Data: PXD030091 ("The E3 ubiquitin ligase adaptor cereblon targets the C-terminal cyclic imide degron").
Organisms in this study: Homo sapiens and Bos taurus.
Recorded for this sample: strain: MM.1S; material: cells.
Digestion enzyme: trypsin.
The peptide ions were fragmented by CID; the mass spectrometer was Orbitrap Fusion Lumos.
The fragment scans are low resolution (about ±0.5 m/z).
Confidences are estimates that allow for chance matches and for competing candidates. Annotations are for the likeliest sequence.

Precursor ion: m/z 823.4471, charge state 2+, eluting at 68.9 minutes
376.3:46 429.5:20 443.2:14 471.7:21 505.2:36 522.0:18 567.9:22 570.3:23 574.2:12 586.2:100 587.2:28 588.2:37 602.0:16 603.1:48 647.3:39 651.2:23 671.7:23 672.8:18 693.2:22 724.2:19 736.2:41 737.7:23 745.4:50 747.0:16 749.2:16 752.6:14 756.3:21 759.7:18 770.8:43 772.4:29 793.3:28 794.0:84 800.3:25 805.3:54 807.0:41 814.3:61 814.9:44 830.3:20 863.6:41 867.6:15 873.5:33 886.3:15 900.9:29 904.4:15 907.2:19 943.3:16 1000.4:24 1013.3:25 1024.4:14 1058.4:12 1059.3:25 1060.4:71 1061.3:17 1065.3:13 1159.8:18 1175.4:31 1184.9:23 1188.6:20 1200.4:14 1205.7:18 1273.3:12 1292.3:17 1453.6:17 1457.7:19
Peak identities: [(588.2, "y4"), (1060.4, "y8"), (1175.4, "y9"), (586.2, "b3"), (830.3, "b5"), (943.3, "b6"), (1058.4, "b7"), (736.2, "b10(2+)"), (570.3, "y4-H2O"), (1453.6, "b10-H2O"), (443.2, "a2"), (814.3, "prec-H2O(2+)"), (587.2, "b3 M+1"), (1061.3, "y8 M+1")]
Potential peptides:
1. (+229.16)-QLDMILDEQRR - 95%
Modified residues: a TMT 6/10/11-plex tag on the N-terminus
Chemical formula: C66[13C]4H121N20[15N]O22S
Monoisotopic mass: 1644.8820 Da
Mass error: -1.4 ppm
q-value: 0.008
Stretches of unproven order: Q1-L2, M4-I5, E8-R10